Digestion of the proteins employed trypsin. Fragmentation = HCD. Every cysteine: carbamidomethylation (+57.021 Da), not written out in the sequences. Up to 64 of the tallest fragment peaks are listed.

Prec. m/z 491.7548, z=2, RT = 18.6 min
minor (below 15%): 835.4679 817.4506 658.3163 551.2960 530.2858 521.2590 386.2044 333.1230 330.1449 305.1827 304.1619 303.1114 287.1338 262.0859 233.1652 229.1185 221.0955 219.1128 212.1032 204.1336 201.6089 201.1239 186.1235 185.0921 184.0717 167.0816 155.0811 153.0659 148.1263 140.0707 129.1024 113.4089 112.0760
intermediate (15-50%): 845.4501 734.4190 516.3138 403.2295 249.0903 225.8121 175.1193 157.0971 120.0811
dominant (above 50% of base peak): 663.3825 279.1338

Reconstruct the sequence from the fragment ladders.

The precursor m/z of 491.7548 at charge 2+ translates to a neutral mass of 981.495 Da.

Start at 19.018 (water plus a proton) and follow the y series from the C-terminus:
y1 175.1193: +156.1015 = R
y2 304.1619: +129.0426 = E
y3 403.2295: +99.0676 = V
y4 516.3138: +113.0843 = L/I
y5 663.3825: +147.0687 = F
y6 734.4190: +71.0365 = A
y7 835.4679: +101.0489 = T
What remains between the final y ion and the whole peptide (MH+)? 147.03 = M(+15.99)

M[+15.9949]TAFIVER matches; calculated mass 981.495 Da. Note that the steps do not separate L from I.

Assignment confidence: 99%
Annotation: {"663.3825": "y5", "734.4190": "y6", "516.3138": "y4", "403.2295": "y3", "249.0903": "b2", "120.0811": "F immonium", "175.1193": "y1", "835.4679": "y7", "221.0955": "a2", "201.1239": "int(VE-CO)", "304.1619": "y2", "229.1185": "int(VE)", "185.0921": "b2-CH4SO", "287.1338": "y2-NH3", "219.1128": "int(AF)", "386.2044": "y3-NH3", "817.4506": "y7-H2O"}